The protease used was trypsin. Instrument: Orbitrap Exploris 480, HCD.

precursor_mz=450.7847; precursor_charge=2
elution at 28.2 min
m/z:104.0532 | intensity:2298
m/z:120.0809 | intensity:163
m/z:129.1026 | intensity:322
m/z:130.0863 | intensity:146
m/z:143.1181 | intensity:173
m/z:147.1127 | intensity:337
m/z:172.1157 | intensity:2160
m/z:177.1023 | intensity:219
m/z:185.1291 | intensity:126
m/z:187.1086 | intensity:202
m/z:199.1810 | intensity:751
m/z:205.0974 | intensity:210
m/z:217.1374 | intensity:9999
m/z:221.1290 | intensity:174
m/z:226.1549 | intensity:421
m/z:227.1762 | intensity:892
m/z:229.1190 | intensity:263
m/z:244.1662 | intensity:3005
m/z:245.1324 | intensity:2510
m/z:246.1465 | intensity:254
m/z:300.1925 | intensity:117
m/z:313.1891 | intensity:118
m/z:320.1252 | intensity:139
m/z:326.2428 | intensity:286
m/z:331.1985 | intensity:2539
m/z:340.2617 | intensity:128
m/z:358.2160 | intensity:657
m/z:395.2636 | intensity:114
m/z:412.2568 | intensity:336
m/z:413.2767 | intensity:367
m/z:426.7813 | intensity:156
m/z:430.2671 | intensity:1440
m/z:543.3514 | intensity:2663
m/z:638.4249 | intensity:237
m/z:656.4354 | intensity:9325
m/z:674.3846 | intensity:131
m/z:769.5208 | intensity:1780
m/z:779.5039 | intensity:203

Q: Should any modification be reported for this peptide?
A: No, nothing to report.

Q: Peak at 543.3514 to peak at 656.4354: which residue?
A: gap=113.0840; residue=leucine or isoleucine (L/I); residue mass=113.0841

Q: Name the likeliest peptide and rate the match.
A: MILLVSPK
Estimated confidence: 99%

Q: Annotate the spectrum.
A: imm. M at 104.05; y1-H2O at 129.10; y1-NH3 at 130.09; y1 at 147.11; internal VS at 187.11; internal IL-CO at 199.18; a2 at 217.14; y2-H2O at 226.15; internal IL at 227.18; y2 at 244.17; b2 at 245.13; internal LVS at 300.19; y3-H2O at 313.19; internal LLV at 326.24; y3 at 331.20; internal ILL at 340.26; b3 at 358.22; y4-H2O at 412.26; internal LLVS at 413.28; y4 at 430.27; y5 at 543.35; y6-H2O at 638.42; y6 at 656.44; y7 at 769.52

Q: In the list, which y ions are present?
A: y1, y2, y3, y4, y5, y6 and y7.

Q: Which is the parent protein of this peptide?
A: (5-formylfuran-3-yl)methyl phosphate synthase (mfnB, Q6LZC1, Methanococcus maripaludis), residues 1 to 8.